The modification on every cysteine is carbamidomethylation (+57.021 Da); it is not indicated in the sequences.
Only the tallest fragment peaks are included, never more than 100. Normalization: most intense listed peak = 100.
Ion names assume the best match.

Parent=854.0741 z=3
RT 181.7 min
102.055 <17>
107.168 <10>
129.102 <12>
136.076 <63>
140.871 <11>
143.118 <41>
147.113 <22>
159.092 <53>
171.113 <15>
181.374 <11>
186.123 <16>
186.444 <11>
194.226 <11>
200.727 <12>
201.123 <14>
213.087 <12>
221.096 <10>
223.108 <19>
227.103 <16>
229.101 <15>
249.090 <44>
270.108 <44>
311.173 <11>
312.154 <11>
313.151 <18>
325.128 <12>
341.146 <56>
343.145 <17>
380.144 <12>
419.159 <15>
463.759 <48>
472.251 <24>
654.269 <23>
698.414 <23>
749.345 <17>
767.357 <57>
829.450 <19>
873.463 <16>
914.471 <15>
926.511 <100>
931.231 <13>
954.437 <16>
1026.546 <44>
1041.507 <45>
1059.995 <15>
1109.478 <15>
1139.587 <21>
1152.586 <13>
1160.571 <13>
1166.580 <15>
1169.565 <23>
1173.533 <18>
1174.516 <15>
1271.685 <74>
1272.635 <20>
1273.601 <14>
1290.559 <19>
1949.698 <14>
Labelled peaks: y1 = 147.113, y4 = 472.251, y6 = 698.414, y7 = 829.450, y8 = 926.511, y8++ = 463.759, b3 = 270.108, b4 = 341.146, b7 = 654.269, b8 = 767.357, b12 = 1290.559, y1-H2O = 129.102, b8-H2O = 749.345, b11-H2O = 1109.478, a4 = 313.151, internal LS = 201.123, internal PM = 229.101, internal NPM = 343.145, immonium E = 102.055, immonium Y = 136.076, immonium W = 159.092
Ranked matches:
1. PGDAPSEIWSSYTENPMILSTHK, probability 90%
PTMs: none; Chemical formula: C113H170N28O38S; Mass error: +2.1 ppm; Bond coverage: 10 of 22; Species: Homo sapiens; Observed mass: 2559.200 Da; Order taken from the database: P1-D3, P5-E7, W9-Y12, T13-N15, S20-H22

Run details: Biological source: Homo sapiens. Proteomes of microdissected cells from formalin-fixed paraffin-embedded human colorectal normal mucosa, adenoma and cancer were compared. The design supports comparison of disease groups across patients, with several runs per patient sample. Recorded for this sample: material: colorectal tissue, microdissected cells (FFPE); clinical group: normal mucosa. The peptides come from proteins digested with trypsin. Fragmentation: HCD.